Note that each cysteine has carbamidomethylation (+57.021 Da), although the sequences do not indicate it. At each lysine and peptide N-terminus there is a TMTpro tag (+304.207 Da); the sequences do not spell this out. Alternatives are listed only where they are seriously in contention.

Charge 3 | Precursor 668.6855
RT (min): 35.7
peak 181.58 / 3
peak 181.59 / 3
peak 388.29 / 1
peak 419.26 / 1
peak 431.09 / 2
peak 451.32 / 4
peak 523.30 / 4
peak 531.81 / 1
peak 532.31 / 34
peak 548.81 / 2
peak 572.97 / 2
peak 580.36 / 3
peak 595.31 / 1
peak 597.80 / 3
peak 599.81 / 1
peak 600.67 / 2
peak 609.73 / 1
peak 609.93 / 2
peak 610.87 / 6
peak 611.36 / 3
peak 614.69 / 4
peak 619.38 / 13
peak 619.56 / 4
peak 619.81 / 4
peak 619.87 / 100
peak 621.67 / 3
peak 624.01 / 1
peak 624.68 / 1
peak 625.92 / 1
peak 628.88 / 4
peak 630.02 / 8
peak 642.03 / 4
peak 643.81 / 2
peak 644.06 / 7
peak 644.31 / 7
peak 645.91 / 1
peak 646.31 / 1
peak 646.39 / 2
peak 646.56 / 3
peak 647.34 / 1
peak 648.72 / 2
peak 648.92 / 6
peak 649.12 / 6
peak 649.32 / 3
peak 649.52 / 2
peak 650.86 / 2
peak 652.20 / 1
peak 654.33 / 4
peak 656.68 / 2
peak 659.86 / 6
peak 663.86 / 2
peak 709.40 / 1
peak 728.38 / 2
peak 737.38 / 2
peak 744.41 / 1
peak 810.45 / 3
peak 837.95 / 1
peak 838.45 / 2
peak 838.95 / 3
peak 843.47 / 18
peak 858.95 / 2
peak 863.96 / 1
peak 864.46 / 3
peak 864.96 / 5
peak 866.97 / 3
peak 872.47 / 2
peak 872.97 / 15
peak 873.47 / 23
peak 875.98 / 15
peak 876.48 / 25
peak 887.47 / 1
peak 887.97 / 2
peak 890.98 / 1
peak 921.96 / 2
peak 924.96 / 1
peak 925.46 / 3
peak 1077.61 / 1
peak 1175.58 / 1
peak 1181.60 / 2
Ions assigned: 451.32 y(1) +K | 580.36 y(2) +E | 709.40 y(3) +E | 810.45 y(4) +T | 532.31 y(6)^2+ +PR | 419.26 b(1) +N | 646.39 b(3) +LN | 597.80 b(7)^2+ | 523.30 y(6)-H2O^2+ | 744.41 y(10)-H3PO4^2+ | 843.47 b(5)-H3PO4 | 548.81 b(7)-H3PO4^2+ | 663.86 b(9)-H3PO4^2+ | 728.38 b(10)-H3PO4^2+
Peptide: NLNQS[Phospho]PRTEEK
Match confidence: 99%
Modified residues: phosphorylation on S5 | Monoisotopic mass: 2003.0334 Da | Share of listed intensity explained: 19% | Bonds covered: 7 of 10 | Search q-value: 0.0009 | Protein: Uncharacterized protein (PF3D7_1237500, Q8I548) | Position in protein: 1320-1330 | Species: Plasmodium falciparum

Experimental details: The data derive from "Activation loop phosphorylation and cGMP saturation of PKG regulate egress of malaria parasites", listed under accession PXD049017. Sampled organism(s): Plasmodium falciparum 3D7. Experimental condition: strain: 3D7; material: schizonts; treatment: compound 2 for 2 h then washout for 15 min; extract: phosphopeptides (SMOAC TiO2 and Fe-NTA), high pH reversed-phase fraction; tmt mix: PKG-GFP control, pkg T695A and pkg T695E lines (rapamycin treated), 3 biological x 2 technical replicates; fraction: 4. Enzymatic digestion was performed using trypsin. The instrument in this experiment was Orbitrap Eclipse; ions were fragmented by CID.